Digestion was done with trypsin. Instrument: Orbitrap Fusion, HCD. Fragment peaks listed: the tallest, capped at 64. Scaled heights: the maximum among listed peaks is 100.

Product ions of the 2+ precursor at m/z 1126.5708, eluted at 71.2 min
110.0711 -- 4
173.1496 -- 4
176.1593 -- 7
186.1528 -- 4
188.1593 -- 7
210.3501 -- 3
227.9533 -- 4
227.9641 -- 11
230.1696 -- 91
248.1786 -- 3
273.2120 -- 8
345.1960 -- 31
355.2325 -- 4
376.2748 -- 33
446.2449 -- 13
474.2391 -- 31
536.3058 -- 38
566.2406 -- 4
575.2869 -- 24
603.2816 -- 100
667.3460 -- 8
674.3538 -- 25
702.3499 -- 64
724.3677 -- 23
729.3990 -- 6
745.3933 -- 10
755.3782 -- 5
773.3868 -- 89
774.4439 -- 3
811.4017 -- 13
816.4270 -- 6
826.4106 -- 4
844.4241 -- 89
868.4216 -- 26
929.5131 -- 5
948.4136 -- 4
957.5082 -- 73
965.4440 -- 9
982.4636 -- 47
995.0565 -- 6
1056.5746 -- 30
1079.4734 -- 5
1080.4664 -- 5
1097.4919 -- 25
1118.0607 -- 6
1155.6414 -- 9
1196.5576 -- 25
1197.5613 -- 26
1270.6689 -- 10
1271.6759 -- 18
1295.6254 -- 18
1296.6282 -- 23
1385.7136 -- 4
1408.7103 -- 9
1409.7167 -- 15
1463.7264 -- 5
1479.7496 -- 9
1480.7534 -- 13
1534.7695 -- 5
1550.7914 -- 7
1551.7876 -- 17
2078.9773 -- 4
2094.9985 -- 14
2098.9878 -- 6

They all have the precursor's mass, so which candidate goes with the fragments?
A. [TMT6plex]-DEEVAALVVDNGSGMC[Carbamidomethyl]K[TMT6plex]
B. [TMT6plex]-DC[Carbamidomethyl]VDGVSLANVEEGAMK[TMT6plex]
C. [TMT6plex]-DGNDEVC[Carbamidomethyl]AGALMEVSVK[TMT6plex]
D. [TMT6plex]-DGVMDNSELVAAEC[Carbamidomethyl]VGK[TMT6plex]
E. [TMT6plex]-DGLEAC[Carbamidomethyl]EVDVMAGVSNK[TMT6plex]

[TMT6plex]-DEEVAALVVDNGSGMC[Carbamidomethyl]K[TMT6plex], choice A. Matched ions (b and y): 23 for A, 2 for B, 2 for C, 3 for D and 2 for E.

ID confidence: firm
Interpreted peaks: y1+ = 376.2748; y2+ = 536.3058; y3+ = 667.3460; y4+ = 724.3677; y5+ = 811.4017; y6+ = 868.4216; y7+ = 982.4636; y8+ = 1097.4919; y9+ = 1196.5576; y10+ = 1295.6254; y11+ = 1408.7103; y12+ = 1479.7496; y13+ = 1550.7914; b1+ = 345.1960; b2+ = 474.2391; b3+ = 603.2816; b4+ = 702.3499; b5+ = 773.3868; b6+ = 844.4241; b7+ = 957.5082; b8+ = 1056.5746; b9+ = 1155.6414; b10+ = 1270.6689; y7-NH3+ = 965.4440; y8-H2O+ = 1079.4734; y8-NH3+ = 1080.4664; y14-H2O++ = 816.4270; b5-H2O+ = 755.3782; b6-H2O+ = 826.4106; a2+ = 446.2449; a3+ = 575.2869; a4+ = 674.3538; a5+ = 745.3933; a7+ = 929.5131; precursor-NH3++ = 1118.0607; int. VAAL = 355.2325; intact tag = 230.1696; y9+ 13C = 1197.5613; y10+ 13C = 1296.6282; y11+ 13C = 1409.7167; y12+ 13C = 1480.7534